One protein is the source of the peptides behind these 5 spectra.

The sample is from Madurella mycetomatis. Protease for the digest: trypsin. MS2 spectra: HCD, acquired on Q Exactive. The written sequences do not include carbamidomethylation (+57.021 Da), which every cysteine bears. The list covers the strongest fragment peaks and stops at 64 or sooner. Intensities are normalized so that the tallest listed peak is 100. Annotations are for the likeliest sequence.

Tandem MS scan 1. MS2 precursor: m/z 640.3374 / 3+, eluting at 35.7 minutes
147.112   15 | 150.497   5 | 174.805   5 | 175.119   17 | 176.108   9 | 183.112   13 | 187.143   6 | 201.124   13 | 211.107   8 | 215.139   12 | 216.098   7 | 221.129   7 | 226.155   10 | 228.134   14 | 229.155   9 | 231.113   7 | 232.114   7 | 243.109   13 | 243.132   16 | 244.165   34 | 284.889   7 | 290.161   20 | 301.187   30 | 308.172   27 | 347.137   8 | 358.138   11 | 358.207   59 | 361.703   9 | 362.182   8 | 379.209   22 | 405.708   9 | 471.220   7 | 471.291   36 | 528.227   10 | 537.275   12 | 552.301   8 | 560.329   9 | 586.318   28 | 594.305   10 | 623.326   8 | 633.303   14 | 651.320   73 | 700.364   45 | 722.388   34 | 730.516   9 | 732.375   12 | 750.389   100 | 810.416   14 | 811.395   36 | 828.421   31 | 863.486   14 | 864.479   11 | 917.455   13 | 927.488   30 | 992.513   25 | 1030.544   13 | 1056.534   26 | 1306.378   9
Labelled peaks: y1 +K = 147.112, y2 +P = 244.165, y3 +G = 301.187, y4 +G = 358.207, y5 +L = 471.291, y6 +D = 586.318, y7 +N = 700.364, y8 +Q = 828.421, y9 +V = 927.488, y10 +E = 1056.534, b3 +GLH = 308.172, b4 +A = 379.209, b6 +GT = 537.275, b7 +G = 594.305, b8 +G = 651.320, b9 +V = 750.389, b11 +IE = 992.513, y2-H2O = 226.155, y8-H2O = 810.416, y8-NH3 = 811.395, y8-H2O++ = 405.708, b3-H2O = 290.161, b8-H2O = 633.303, b9-H2O = 732.375, a8 = 623.326, internal IE-CO = 215.139, internal GTG = 216.098, internal VQ = 228.134, internal QN = 243.109, internal IE = 243.132, internal QND = 358.138, internal EVQN = 471.220
What it could be: {"GLHAGTGGVIEVQNDLGGPK": "99%"}

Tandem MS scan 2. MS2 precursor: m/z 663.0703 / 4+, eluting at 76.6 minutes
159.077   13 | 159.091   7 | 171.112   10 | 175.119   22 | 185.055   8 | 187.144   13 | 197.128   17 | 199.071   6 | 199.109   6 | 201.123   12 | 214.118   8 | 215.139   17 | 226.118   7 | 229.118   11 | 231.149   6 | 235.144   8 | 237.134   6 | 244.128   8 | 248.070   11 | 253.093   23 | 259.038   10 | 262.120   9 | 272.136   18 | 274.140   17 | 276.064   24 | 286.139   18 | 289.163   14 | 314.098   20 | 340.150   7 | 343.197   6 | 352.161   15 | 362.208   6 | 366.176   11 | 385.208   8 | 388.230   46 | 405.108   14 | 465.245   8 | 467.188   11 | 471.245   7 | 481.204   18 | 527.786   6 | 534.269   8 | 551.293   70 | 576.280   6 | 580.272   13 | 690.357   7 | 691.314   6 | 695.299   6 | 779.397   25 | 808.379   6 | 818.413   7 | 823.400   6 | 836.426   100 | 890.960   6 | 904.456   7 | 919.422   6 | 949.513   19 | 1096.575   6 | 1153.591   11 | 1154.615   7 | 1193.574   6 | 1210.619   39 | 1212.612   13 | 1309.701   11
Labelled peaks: y1 +R = 175.119, y2 +N = 289.163, y3 +V = 388.230, y4 +Y = 551.293, y6 +DL = 779.397, y7 +G = 836.426, y8 +I = 949.513, y9 +F = 1096.575, y10 +G = 1153.591, y11 +G = 1210.619, y12 +V = 1309.701, y16++ = 890.960, b2 +DC = 276.064, b3 +E = 405.108, y2-NH3 = 272.136, y4-NH3 = 534.269, y7-H2O = 818.413, y11-NH3 = 1193.574, a2 = 248.070, internal IG = 171.112, internal ID-CO = 201.123, internal VN = 214.118, internal ID = 229.118, internal VH = 237.134, internal DK = 244.128, internal HD = 253.093, internal GGF = 262.120, internal IGD = 286.139, internal DKV = 343.197, internal DVH = 352.161, internal HDI = 366.176, internal IDVH = 465.245, internal DVHD = 467.188, internal HDID = 481.204
What it could be: {"DCEIDVHDIDKVGGFIGDLYVNR": "99%"}

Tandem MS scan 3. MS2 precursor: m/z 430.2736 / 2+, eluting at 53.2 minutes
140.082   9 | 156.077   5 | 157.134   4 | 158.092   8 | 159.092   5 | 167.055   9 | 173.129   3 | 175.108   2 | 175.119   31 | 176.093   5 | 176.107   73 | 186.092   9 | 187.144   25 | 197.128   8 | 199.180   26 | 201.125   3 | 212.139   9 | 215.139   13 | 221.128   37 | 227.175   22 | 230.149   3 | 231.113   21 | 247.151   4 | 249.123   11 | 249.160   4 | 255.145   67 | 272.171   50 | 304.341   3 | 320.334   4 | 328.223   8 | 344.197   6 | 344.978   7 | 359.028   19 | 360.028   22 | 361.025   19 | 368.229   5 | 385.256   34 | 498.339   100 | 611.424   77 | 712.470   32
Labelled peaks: y1 +R = 175.119, y2 +P = 272.171, y3 +I = 385.256, y4 +L = 498.339, y5 +I = 611.424, y6 +T = 712.470, b2 +FT = 249.123, y1-NH3 = 158.092, y2-NH3 = 255.145, y3-NH3 = 368.229, b2-H2O = 231.113, b3-H2O = 344.197, a2 = 221.128, internal TI-CO = 187.144, internal TI-H2O = 197.128, internal IL-CO = 199.180, internal TI = 215.139, internal IL = 227.175, internal TIL = 328.223
What it could be: {"FTILIPR": "99%"}

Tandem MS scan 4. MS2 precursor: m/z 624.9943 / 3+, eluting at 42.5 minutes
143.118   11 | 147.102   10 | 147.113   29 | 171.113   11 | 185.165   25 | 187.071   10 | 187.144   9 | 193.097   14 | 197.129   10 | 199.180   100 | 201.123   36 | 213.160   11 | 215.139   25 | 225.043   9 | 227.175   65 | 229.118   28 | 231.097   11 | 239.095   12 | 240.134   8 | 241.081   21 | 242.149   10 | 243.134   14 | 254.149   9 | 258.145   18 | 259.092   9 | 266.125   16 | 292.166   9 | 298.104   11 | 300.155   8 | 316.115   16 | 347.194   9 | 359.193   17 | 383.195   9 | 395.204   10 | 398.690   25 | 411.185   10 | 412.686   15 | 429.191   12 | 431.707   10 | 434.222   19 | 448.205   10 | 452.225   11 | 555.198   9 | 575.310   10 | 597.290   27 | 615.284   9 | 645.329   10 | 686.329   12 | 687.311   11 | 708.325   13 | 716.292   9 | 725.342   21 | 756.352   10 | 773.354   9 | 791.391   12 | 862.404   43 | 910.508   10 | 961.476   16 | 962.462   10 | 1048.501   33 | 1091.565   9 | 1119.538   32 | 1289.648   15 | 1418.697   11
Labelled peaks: y1 +K = 147.113, y3 +AE = 347.194, y4 +S = 434.222, y5 +Y = 597.290, y6 +Q = 725.342, y7 +H = 862.404, y7++ = 431.707, y8 +V = 961.476, y9 +S = 1048.501, y10 +A = 1119.538, y12 +GL = 1289.648, y12++ = 645.329, y13 +E = 1418.697, b2 +IL = 227.175, y2-H2O = 258.145, y6-NH3 = 708.325, a2 = 199.180, internal GL-CO = 143.118, internal GL = 171.113, internal LV-CO = 185.165, internal EG = 187.071, internal VE-CO = 201.123, internal LV = 213.160, internal VE = 229.118, internal EE-CO = 231.097, internal EE-H2O = 241.081, internal GLA = 242.149, internal EE = 259.092, internal HQ = 266.125, internal EEG-H2O = 298.104, internal EGL = 300.155, internal EEG = 316.115, internal ASVH = 395.204, internal HQY = 429.191, internal SVHQ = 452.225
What it could be: {"ILVEEGLASVHQYSAEK": "99%"}

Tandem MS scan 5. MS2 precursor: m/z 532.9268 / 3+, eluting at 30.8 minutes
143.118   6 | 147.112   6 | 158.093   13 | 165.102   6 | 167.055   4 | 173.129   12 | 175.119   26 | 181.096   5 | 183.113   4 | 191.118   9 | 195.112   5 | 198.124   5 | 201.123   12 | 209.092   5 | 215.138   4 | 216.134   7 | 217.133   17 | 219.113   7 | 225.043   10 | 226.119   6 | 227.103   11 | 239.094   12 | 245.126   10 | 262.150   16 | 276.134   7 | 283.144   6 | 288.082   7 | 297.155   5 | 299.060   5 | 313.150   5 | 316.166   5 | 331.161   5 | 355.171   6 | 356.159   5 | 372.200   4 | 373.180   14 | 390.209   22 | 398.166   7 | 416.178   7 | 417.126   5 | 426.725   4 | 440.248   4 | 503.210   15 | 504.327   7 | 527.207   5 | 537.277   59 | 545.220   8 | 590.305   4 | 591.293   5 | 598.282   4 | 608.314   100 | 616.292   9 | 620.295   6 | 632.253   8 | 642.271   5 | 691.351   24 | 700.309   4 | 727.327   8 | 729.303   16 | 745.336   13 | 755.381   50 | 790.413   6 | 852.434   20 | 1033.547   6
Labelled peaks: y1 +R = 175.119, y2 +S = 262.150, y3 +Q = 390.209, y4 +F = 537.277, y5 +A = 608.314, y6 +F = 755.381, y7 +P = 852.434, y7++ = 426.725, b2 +LS = 201.123, b6 = 616.292, b7 +E = 745.336, y1-NH3 = 158.093, y2-NH3 = 245.126, y3-H2O = 372.200, y3-NH3 = 373.180, y5-H2O = 590.305, y5-NH3 = 591.293, b2-H2O = 183.113, b6-H2O = 598.282, b7-H2O = 727.327, a2 = 173.129, internal FA-CO = 191.118, internal SK-H2O = 198.124, internal EP-H2O = 209.092, internal SK = 216.134, internal FA = 219.113, internal EP = 227.103, internal FQ = 276.134, internal DGD = 288.082, internal SKD-H2O = 313.150, internal PFA = 316.166, internal SKD = 331.161, internal KDGD = 416.178, internal DGDE = 417.126
What it could be: {"LSKDGDEPFAFQSR": "99%"}

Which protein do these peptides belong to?
Probable endonuclease LCL3 (MMYC01_207654, A0A175VX81).

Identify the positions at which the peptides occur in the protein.
LSKDGDEPFAFQSR (42-55), GLHAGTGGVIEVQNDLGGPK (138-157), FTILIPR (497-503), DCEIDVHDIDKVGGFIGDLYVNR (547-569), ILVEEGLASVHQYSAEK (575-591).

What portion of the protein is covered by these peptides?
81 of 885 residues (9%).